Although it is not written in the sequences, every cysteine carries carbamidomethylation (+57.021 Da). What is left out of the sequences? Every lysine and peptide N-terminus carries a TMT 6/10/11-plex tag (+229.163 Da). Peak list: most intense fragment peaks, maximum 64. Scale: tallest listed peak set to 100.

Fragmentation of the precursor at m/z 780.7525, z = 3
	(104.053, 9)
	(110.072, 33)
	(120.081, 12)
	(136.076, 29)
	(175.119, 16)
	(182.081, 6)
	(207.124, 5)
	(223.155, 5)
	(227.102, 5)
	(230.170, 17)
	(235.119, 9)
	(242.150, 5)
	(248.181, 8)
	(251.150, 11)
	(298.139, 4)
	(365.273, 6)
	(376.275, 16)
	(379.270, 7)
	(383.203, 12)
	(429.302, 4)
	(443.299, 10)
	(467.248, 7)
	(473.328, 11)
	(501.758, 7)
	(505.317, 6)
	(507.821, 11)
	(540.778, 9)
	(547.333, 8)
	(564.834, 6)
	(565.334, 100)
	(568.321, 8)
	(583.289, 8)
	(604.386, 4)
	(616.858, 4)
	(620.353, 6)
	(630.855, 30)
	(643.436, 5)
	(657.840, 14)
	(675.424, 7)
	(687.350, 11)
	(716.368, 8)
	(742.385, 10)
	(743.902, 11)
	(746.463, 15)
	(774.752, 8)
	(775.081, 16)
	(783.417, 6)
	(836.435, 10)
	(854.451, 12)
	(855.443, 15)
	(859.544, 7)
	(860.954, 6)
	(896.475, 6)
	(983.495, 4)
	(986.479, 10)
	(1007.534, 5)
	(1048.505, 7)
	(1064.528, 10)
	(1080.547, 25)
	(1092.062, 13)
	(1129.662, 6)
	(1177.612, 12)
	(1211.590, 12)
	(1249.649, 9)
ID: KGLQEDMPEAYAFLNR
Match probability: 0.99
Other candidates: -
Modifications: only the fixed ones
Elemental formula: C99[13C]8H168N24[15N]2O30S
Calculated monoisotopic mass: 2339.2349 Da
Share of listed intensity explained: 52%
Cleavages seen: 11 of 15
Stretches of unproven order: K1-L3, F13-N15
Peak labels:
mz,ion
565.334,b6²⁺
630.855,b7²⁺
136.076,imm(Y)
1080.547,y9
230.170,cleaved tag
175.119,y1
775.081,parent-NH3³⁺
1211.590,y10
120.081,imm(F)
854.451,y7
507.821,b5²⁺
743.902,b9²⁺
443.299,b4²⁺
104.053,imm(M)
540.778,y9²⁺
774.752,parent-H2O³⁺
379.270,b3²⁺
620.353,y5
860.954,b11²⁺
783.417,y6
896.475,b12²⁺
1129.662,b6
242.150,internal-LQ
227.102,internal-PE
983.495,y8
298.139,internal-PEA
Further peaks fit a co-eluting peptide: TVVAYDELEPHIAAVEK/3 at m/z 781.44, with y1 376.275, y2 505.317, y3 604.386, y4 675.424, y5 746.463, y6 859.544, b9 1249.649

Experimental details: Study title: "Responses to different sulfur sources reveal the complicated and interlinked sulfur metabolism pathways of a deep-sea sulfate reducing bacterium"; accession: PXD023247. The sample was obtained from Oceanidesulfovibrio marinus. Sample conditions: run type: fraction series; strain: CS1; material: cells. The enzyme used for digestion was trypsin. Mass spectrometer: Q Exactive Plus. Fragmentation method: HCD.